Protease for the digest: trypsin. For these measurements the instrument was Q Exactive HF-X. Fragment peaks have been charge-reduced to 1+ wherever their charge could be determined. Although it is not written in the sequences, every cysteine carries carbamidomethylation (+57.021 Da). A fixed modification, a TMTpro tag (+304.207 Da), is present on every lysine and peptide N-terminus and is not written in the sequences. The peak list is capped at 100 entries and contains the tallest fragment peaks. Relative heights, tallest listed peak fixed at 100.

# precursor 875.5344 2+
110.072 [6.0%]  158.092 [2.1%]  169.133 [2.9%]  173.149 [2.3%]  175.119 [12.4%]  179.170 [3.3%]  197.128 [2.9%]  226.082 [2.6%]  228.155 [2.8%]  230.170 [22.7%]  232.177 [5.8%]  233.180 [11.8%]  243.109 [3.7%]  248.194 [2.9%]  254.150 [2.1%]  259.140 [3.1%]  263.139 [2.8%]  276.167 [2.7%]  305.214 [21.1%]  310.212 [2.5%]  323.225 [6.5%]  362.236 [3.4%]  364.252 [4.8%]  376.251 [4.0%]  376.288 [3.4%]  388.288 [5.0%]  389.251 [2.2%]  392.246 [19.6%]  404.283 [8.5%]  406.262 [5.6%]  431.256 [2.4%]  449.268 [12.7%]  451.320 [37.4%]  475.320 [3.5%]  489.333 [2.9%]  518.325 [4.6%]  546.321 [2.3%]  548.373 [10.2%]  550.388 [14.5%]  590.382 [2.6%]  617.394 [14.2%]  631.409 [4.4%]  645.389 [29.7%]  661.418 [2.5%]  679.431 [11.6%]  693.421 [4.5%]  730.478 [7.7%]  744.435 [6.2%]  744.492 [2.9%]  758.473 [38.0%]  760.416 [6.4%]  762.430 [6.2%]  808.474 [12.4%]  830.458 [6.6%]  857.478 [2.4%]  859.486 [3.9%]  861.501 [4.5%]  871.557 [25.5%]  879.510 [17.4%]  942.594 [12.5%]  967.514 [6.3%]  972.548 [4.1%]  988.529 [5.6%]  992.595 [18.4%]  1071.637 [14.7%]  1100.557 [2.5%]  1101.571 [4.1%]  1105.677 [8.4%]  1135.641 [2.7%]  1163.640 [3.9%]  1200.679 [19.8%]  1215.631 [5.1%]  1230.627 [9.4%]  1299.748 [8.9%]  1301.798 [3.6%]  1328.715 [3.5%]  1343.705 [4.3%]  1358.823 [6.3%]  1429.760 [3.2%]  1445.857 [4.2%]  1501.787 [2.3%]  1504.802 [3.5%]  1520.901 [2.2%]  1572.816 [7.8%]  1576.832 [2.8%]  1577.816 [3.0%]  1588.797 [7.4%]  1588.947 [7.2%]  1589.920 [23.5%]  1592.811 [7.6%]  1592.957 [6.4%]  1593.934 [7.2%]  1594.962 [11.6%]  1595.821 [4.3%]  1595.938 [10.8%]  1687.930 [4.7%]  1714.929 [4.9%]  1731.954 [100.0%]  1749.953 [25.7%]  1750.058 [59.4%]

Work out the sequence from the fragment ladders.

Converting the precursor at m/z 875.5344 (2+) to neutral mass gives 1749.054 Da.

y fragments, read from the C-terminus, starting with one water and one proton (19.018):
y1 451.320: +432.302 = K(+304.21)
y2 550.388: +99.068 = V
y3 679.431: +129.043 = E
y4 808.474: +129.043 = E
y5 879.510: +71.036 = A
y6 992.595: +113.085 = L/I
y7 1105.677: +113.082 = L/I
y9 1301.798: +196.121 = a gap (could be P + V, in either order)
y10 1358.823: +57.025 = G
Between the last y ion and the whole peptide (MH+): 391.24 = S with the terminal +304.21

b ions, from the N-terminus, starting at a proton (1.007):
b1 392.246: +391.239 = S with the terminal +304.21
b2 449.268: +57.022 = G
b3 546.321: +97.053 = P
b4 645.389: +99.068 = V
b5 758.473: +113.084 = L/I
b6 871.557: +113.084 = L/I
b7 942.594: +71.037 = A
b8 1071.637: +129.043 = E
b9 1200.679: +129.042 = E
b10 1299.748: +99.069 = V
Remaining mass between the last b ion and MH+ - H2O: 432.30 = K(+304.21)

The peptide assignment is SGPVILAEEVK, for which the calculated mass is 1749.053 Da. Telling L from I takes more than these masses.

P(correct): 99%
Labelled peaks: 451.320 y1, 550.388 y2, 679.431 y3, 808.474 y4, 879.510 y5, 992.595 y6, 1105.677 y7, 1301.798 y9, 1358.823 y10, 392.246 b1, 449.268 b2, 546.321 b3, 645.389 b4, 758.473 b5, 871.557 b6, 942.594 b7, 1071.637 b8, 1200.679 b9, 1299.748 b10, 661.418 y3-H2O, 861.501 y5-H2O, 431.256 b2-H2O, 364.252 a1, 518.325 a3, 617.394 a4, 730.478 a5, 1750.058 precursor, 254.150 GPV internal, 310.212 PVI internal, 305.214 whole tag